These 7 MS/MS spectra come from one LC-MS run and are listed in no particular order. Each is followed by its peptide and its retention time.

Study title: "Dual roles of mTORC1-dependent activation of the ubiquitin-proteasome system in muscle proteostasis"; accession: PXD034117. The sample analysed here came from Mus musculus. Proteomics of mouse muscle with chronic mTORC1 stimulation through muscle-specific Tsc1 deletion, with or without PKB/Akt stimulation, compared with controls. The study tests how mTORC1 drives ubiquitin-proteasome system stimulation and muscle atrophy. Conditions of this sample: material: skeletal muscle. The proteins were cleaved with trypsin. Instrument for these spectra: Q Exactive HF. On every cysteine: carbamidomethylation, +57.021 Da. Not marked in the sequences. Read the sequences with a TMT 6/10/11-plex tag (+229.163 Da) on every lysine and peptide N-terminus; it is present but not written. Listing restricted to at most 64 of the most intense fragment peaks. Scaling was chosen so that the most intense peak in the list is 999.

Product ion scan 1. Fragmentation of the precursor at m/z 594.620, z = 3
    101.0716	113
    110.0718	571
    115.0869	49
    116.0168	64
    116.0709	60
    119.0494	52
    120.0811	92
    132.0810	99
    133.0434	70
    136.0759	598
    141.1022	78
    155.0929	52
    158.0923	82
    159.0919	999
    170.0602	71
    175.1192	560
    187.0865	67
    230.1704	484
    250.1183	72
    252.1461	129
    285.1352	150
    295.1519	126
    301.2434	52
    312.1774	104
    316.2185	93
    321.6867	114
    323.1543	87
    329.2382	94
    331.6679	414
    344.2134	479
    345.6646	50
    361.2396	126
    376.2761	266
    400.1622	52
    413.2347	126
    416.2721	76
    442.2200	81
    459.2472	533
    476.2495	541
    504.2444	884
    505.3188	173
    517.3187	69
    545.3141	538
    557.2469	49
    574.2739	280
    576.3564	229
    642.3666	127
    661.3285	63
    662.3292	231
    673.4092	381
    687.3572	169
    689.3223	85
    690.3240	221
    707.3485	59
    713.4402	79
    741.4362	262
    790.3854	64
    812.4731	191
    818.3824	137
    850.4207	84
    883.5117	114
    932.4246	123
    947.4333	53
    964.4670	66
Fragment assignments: 159.09: W immonium | 504.24: b2 | 136.08: Y immonium | 110.07: H immonium | 175.12: y1 | 476.25: a2 | 459.25: y3 | 230.17: cleaved tag | 344.21: b1 | 574.27: y4 | 662.33: a3 | 690.32: b3 | 687.36: y5 | 285.14: internal-FH | 818.38: b4 | 295.15: y2-NH3 | 932.42: b5 | 101.07: Q immonium | 312.18: y2 | 316.22: a1 | 120.08: F immonium | 850.42: y6 | 158.09: y1-NH3 | 442.22: y3-NH3 | 133.04: C(cam) immonium | 964.47: y7 | 790.39: a4 | 947.43: y7-NH3 | 400.16: internal-DFH | 557.25: y4-NH3
Assignment: NCWQNYLDFHR
Conf.: near certain, 99%
Likely also present: VSEPVAALDPAEK (3+), giving 376.28: y1 | 416.27: b2 | 505.32: y2 | 545.31: b3 | 576.36: y3 | 642.37: b4 | 673.41: y4 | 741.44: b5 | 812.47: b6 | 883.51: b7
tR = 53.9 min

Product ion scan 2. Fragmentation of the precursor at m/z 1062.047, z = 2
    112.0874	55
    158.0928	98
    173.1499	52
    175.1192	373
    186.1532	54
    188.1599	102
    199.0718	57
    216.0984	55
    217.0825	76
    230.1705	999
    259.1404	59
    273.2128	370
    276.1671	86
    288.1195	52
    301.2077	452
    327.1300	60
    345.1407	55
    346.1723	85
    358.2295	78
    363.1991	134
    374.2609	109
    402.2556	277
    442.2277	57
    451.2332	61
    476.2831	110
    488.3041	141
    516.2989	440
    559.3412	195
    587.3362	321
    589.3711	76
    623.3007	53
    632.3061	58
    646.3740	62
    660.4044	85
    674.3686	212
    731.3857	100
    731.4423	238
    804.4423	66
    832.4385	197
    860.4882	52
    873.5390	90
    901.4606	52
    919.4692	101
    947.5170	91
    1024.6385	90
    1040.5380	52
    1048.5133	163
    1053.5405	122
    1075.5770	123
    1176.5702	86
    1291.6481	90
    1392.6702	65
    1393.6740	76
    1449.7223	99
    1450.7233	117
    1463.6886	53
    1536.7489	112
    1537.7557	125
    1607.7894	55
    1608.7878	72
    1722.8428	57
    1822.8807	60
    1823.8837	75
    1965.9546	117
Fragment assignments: 230.17: cleaved tag | 301.21: b1 | 516.30: b3 | 175.12: y1 | 273.21: a1 | 587.34: b4 | 402.26: b2 | 731.44: y7 | 674.37: b5 | 832.44: b7 | 559.34: a4 | 1048.51: b9 | 488.30: a3 | 363.20: y3 | 1537.76: y15 M+1 | 1075.58: y10 | 1053.54: p-NH3^2+ | 1450.72: y14 M+1 | 1536.75: y15 | 476.28: y4 | 374.26: a2 | 919.47: b8 | 731.39: b6 | 1449.72: y14 | 158.09: y1-NH3 | 947.52: y9 | 1291.65: y12 | 1176.57: b10 | 276.17: y2 | 660.40: y6 | 346.17: y3-NH3 | 589.37: y5 | 217.08: internal-SE | 1823.88: y18 M+1 | 1608.79: y16 M+1 | 804.44: a7 | 646.37: a5 | 1822.88: y18 | 327.13: internal-SEQ-H2O | 259.14: y2-NH3 | 199.07: internal-SE-H2O | 112.09: R-NH3 immonium | 345.14: internal-SEQ | 1607.79: y16 | 216.10: internal-TN | 1463.69: b13 | 860.49: y8 | 901.46: b8-H2O | 288.12: internal-SEA
Assignment: ATNASGTSEQSEAALISTR
Conf.: near certain, 99%
tR = 36.6 min

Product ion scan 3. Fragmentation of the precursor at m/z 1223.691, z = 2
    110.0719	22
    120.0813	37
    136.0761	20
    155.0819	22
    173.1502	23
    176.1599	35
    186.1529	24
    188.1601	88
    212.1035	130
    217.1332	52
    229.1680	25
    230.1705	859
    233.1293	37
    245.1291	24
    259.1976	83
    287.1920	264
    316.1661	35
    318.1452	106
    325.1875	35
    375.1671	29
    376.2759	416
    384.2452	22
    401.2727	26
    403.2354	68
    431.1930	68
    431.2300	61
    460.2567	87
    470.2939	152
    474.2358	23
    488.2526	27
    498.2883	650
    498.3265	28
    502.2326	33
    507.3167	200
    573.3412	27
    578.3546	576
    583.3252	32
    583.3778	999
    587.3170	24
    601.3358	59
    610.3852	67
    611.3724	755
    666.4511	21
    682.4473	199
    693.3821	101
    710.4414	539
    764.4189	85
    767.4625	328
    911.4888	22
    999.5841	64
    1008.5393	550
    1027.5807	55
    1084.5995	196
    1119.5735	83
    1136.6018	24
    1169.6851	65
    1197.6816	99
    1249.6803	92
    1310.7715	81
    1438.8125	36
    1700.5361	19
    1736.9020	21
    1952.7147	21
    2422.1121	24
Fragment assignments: 583.38: a4 | 230.17: cleaved tag | 611.37: b4 | 498.29: b3 | 578.35: y3 | 1008.54: y7 | 710.44: b5 | 376.28: y1 | 767.46: b6 | 287.19: b1 | 507.32: y2 | 682.45: a5 | 1084.60: b9 | 470.29: a3 | 212.10: internal-PN | 318.15: internal-GPY | 693.38: y4 | 1197.68: b10 | 1249.68: y9 | 764.42: y5 | 259.20: a1 | 1119.57: y8-NH3 | 1310.77: b11 | 431.19: internal-PFAD | 1169.69: a10 | 999.58: a8 | 431.23: internal-PYGI | 1027.58: b8 | 217.13: internal-PF-CO | 120.08: F immonium | 316.17: internal-PFA | 325.19: internal-PNI | 502.23: internal-PFADA | 375.17: internal-GPYG | 245.13: internal-PF | 1136.60: y8 | 155.08: internal-GP | 911.49: y6 | 384.25: b2 | 136.08: Y immonium
Assignment: GPNIVGPYGILQPFADAMK
Conf.: near certain, 99%
tR = 93.7 min

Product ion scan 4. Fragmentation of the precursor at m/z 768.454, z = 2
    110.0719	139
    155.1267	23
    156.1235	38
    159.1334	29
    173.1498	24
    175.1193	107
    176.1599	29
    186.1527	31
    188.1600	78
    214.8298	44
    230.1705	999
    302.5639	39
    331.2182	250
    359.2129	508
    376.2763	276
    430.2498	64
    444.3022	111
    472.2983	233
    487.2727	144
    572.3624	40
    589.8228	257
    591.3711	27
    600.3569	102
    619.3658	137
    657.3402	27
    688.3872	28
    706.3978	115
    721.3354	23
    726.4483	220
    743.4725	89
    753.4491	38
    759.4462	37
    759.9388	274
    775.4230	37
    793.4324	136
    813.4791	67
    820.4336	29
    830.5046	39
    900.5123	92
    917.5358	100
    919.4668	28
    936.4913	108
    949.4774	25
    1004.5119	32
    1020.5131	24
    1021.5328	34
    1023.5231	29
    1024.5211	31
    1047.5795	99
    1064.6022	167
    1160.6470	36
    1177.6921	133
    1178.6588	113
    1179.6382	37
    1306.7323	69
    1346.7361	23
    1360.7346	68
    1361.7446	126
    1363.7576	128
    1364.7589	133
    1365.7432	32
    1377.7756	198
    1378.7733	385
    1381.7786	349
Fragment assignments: 230.17: cleaved tag | 359.21: b1 | 376.28: y1 | 759.94: p-NH3^2+ | 331.22: a1 | 472.30: b2 | 726.45: y4-NH3 | 1064.60: y7 | 619.37: b3 | 793.43: b5 | 1177.69: y8 | 706.40: b4 | 444.30: a2 | 917.54: y6 | 1047.58: y7-NH3 | 900.51: y6-NH3 | 743.47: y4 | 813.48: y5-NH3 | 830.50: y5 | 775.42: b5-H2O | 759.45: p-H2O^2+ | 688.39: b4-H2O | 591.37: a3
Assignment: EIFSSPNRK
Conf.: near certain, 99%
tR = 33.4 min

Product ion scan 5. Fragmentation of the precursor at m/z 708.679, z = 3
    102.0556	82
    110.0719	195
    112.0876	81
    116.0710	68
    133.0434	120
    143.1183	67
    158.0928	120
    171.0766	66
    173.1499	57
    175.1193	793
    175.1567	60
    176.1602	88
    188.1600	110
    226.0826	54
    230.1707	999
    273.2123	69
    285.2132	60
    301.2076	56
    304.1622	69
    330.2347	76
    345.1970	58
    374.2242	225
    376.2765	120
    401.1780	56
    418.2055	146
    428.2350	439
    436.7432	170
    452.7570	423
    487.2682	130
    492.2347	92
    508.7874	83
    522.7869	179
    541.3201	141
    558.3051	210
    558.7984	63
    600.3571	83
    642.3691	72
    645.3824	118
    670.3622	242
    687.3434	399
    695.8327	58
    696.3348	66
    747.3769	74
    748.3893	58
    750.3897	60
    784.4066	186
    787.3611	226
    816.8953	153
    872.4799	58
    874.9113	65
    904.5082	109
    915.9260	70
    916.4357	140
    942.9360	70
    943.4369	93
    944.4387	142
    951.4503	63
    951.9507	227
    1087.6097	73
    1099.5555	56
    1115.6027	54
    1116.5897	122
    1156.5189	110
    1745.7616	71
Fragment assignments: 230.17: cleaved tag | 175.12: y1 | 428.24: b2-CH4SO | 452.76: y5^2+ | 687.34: p-CH4SO^3+ | 670.36: b4-CH4SO | 784.41: b5-CH4SO | 816.90: y11^2+ | 418.21: y3 | 944.44: b6-CH4SO | 541.32: b3-CH4SO | 1116.59: y7 | 158.09: y1-NH3 | 133.04: C(cam) immonium | 1156.52: b8-CH4SO | 904.51: y5 | 492.23: b2 | 102.06: E immonium | 112.09: R-NH3 immonium | 304.16: y2 | 696.33: y9^2+ M+1 | 558.80: y7^2+ | 695.83: y9^2+ | 401.18: y3-NH3 | 1099.56: y7-NH3
Assignment: M(ox)DLENCPDKENER
Conf.: near certain, 99%
tR = 25.3 min

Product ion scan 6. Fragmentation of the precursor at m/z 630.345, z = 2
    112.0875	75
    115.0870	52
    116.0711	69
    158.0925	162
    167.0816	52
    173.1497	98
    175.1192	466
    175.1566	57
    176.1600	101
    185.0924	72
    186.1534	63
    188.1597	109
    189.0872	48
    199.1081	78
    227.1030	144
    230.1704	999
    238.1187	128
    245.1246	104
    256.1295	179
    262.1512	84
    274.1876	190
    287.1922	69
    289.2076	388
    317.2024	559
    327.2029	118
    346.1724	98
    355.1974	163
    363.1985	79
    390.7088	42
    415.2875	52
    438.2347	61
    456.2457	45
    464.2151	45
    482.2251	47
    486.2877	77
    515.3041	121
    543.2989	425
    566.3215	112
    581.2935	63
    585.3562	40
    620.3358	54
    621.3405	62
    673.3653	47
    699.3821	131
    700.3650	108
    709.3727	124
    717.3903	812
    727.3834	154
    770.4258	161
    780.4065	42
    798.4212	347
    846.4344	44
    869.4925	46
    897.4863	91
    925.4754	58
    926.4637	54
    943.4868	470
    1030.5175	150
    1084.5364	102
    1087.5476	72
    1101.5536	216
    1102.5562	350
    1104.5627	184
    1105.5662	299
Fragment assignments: 230.17: cleaved tag | 717.39: y7 | 317.20: b1 | 943.49: y9 | 175.12: y1 | 543.30: b3 | 289.21: a1 | 798.42: b6 | 256.13: internal-PSA | 355.20: internal-PSAV | 158.09: y1-NH3 | 770.43: a6 | 727.38: b5 | 227.10: internal-PE | 699.38: y7-H2O | 238.12: internal-PSA-H2O | 709.37: b5-H2O | 515.30: a3 | 700.37: y7-NH3 | 245.12: y2-NH3 | 346.17: y3-NH3 | 897.49: b7 | 262.15: y2 | 363.20: y3 | 199.11: internal-PE-CO | 112.09: R-NH3 immonium | 185.09: internal-PS | 581.29: internal-PEPSAV | 621.34: p-H2O^2+ | 925.48: y9-H2O | 620.34: y6 | 926.46: y9-NH3 | 167.08: internal-PS-H2O | 189.09: internal-TS | 482.23: internal-PEPSA | 869.49: a7 | 456.25: internal-PSAVT | 846.43: y8 | 780.41: b6-H2O
Assignment: SPEPSAVTSR
Conf.: near certain, 99%
tR = 22.7 min

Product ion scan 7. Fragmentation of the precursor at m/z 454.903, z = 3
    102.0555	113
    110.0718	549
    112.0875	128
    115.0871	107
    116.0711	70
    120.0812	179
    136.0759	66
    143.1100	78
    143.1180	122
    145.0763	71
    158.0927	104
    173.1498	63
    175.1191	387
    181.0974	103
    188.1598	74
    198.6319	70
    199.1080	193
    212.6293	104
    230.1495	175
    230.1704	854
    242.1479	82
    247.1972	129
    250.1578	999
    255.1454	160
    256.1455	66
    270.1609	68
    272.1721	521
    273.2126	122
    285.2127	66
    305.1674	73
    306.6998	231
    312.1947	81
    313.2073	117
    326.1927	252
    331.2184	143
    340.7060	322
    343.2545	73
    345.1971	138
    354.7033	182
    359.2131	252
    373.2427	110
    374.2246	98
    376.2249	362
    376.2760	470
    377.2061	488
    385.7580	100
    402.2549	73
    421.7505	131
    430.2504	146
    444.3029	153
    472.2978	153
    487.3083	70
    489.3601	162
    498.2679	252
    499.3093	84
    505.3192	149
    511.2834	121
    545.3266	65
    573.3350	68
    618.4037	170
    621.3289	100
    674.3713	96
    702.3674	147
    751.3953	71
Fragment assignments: 230.17: cleaved tag | 272.17: y2 | 377.21: b1 | 175.12: y1 | 498.27: y4 | 255.15: y2-NH3 | 702.37: b4-CH4SO | 112.09: R-NH3 immonium | 102.06: E immonium | 158.09: y1-NH3 | 136.08: Y immonium
Assignment: M(ox)PYEVPEPR
Conf.: near certain, 99%
tR = 34.2 min